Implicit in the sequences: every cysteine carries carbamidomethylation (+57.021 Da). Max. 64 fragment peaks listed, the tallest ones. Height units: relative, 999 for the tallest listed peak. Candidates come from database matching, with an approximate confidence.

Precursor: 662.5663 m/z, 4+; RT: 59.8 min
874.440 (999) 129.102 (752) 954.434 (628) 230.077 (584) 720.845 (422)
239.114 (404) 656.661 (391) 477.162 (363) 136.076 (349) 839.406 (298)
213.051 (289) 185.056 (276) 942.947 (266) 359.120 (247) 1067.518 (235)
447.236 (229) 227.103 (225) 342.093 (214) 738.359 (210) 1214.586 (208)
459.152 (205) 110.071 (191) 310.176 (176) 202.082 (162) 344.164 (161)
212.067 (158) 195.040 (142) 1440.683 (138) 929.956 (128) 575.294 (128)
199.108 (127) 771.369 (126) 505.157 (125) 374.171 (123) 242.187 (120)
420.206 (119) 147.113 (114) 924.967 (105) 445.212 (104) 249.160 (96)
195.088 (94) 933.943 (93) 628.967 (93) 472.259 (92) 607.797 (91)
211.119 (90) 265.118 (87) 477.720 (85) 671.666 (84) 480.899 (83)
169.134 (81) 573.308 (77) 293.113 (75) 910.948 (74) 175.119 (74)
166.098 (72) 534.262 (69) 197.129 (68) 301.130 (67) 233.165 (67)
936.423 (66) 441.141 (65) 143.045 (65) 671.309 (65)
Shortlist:
#1 DNEYLKPVM[+15.9949]TPEFLDTYQHYK [0.99]
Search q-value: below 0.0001 | Precursor neutral mass: 2646.236 Da | Residues whose order the peaks leave open: D1-N2, Y4-L5, P7-M9, P11-E12
Fragment ions: {"129.102": "y1-H2O", "954.434": "y7", "230.077": "b2", "720.845": "y11++", "136.076": "imm Y", "839.406": "y6", "213.051": "b2-NH3", "942.947": "y15++", "359.120": "b3", "1067.518": "y8", "447.236": "y3", "227.103": "int PE", "342.093": "b3-NH3", "738.359": "y5", "1214.586": "y9", "110.071": "imm H", "310.176": "y2", "202.082": "a2", "344.164": "int PVM[+15.9949]", "212.067": "b2-H2O", "1440.683": "y11", "575.294": "y4", "199.108": "int TP", "771.369": "y12++", "505.157": "b4-NH3", "374.171": "int PEF", "242.187": "int LK", "420.206": "y6++", "147.113": "y1", "445.212": "int PVM[+15.9949]T", "933.943": "y15-H2O++", "628.967": "y15+++", "472.259": "int KPVM[+15.9949]", "607.797": "y9++", "265.118": "int TY", "477.720": "y7++", "671.666": "y16+++", "480.899": "y11+++", "169.134": "int PV-CO", "293.113": "int EY", "910.948": "y15-CH4SO++", "534.262": "y8++", "197.129": "int PV", "301.130": "int HY", "936.423": "y7-H2O", "671.309": "int PVM[+15.9949]TPE"}

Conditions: The study's record names Sulfurospirillum multivorans and Sulfurospirillum cavolei NBRC 109482. Sample details: material: cells; extract: crude extract, short SDS gel cleanup. The digesting enzyme was trypsin. Fragment spectra were generated by HCD and measured on Orbitrap Fusion.